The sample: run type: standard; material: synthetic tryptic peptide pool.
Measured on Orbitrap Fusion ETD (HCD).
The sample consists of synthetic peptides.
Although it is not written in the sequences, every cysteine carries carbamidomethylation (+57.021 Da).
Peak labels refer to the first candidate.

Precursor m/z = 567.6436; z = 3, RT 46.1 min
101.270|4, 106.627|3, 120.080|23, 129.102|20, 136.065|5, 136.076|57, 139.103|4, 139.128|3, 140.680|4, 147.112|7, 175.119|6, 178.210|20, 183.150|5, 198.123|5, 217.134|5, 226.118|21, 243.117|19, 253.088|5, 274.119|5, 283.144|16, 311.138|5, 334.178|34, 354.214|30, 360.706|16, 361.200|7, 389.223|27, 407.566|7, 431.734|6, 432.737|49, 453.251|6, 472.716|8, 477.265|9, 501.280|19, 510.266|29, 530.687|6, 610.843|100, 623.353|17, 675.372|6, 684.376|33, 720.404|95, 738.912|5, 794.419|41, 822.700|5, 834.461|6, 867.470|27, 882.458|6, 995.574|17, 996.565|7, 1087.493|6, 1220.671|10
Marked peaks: y1 (175.119); y4 (510.266); y5 (623.353); y6 (720.404); y6++ (360.706); y7 (867.470); y8 (995.574); y10 (1220.671); y10++ (610.843); y11++ (684.376); y13++ (794.419); b3 (334.178); b7 (834.461); y11-H2O++ (675.372); PQ-CO internal (198.123); PQ internal (226.118); YF-CO internal (283.144); YF internal (311.138); PQK internal (354.214); FPQK internal (501.280); imm. F (120.080); imm. Y (136.076)
Best hit: LGYFPQKFPLTSFR [99%]
Chemical formula: C84H121N19O19 | Theoretical neutral mass: 1699.9086 Da | Precursor error: +0.2 ppm | Explained intensity: 70% | Backbone bonds with an ion: 9 of 13 | Order taken from the database: G2-Y3, P5-Q6, T11-F13